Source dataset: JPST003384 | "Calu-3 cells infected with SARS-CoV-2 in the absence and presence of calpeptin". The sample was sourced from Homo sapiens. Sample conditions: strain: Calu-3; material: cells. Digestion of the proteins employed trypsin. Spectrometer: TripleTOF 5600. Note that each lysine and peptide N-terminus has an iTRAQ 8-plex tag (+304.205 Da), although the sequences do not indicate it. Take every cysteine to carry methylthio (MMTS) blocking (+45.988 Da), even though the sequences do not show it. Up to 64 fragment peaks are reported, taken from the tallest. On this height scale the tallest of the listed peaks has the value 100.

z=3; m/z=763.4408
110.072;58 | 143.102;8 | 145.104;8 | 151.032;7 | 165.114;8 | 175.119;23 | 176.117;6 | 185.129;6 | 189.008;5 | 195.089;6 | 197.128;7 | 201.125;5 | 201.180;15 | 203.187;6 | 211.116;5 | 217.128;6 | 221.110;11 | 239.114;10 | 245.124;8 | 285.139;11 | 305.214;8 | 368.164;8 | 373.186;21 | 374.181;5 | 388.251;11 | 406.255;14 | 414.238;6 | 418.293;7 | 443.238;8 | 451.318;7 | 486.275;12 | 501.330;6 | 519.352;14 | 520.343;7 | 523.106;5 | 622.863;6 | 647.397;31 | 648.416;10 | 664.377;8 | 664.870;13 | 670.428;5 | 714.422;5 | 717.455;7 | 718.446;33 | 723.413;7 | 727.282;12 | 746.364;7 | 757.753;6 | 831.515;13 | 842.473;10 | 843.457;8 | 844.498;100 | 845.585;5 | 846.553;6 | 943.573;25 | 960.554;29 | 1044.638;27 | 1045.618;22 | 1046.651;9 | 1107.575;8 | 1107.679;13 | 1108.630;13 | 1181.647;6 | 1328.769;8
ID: TLQALEFHTVPFQLLAR
Certainty: almost certain, 99%
Competing matches: none found
Modifications: only the fixed ones; Theoretical neutral mass: 2287.2995 Da; Precursor error: +0.4 ppm; Source protein: Galectin-3-binding protein (LGALS3BP, Q08380)
Fragment matches:
110.072;58 "Imm-H" | 143.102;8 "?" | 145.104;8 "?" | 151.032;7 "?" | 165.114;8 "?" | 175.119;23 "y1" | 176.117;6 "?" | 185.129;6 "internal-AL" | 189.008;5 "?" | 195.089;6 "?" | 197.128;7 "internal-VP" | 201.125;5 "?" | 201.180;15 "?" | 203.187;6 "?" | 211.116;5 "?" | 217.128;6 "?" | 221.110;11 "?" | 239.114;10 "internal-HT" | 245.124;8 "?" | 285.139;11 "?" | 305.214;8 "tag ion" | 368.164;8 "?" | 373.186;21 "internal-PFQ" | 374.181;5 "?" | 388.251;11 "?" | 406.255;14 "b1" | 414.238;6 "y7-NH3++" | 418.293;7 "?" | 443.238;8 "?" | 451.318;7 "?" | 486.275;12 "?" | 501.330;6 "b2-H2O" | 519.352;14 "b2" | 520.343;7 "?" | 523.106;5 "?" | 622.863;6 "?" | 647.397;31 "b3" | 648.416;10 "?" | 664.377;8 "b9-H2O++" | 664.870;13 "y11++" | 670.428;5 "?" | 714.422;5 "?" | 717.455;7 "?" | 718.446;33 "b4" | 723.413;7 "?" | 727.282;12 "?" | 746.364;7 "?" | 757.753;6 "precursor-NH3+++" | 831.515;13 "b5" | 842.473;10 "?" | 843.457;8 "?" | 844.498;100 "y7" | 845.585;5 "?" | 846.553;6 "?" | 943.573;25 "y8" | 960.554;29 "b6" | 1044.638;27 "y9" | 1045.618;22 "?" | 1046.651;9 "?" | 1107.575;8 "?" | 1107.679;13 "?" | 1108.630;13 "?" | 1181.647;6 "?" | 1328.769;8 "y11"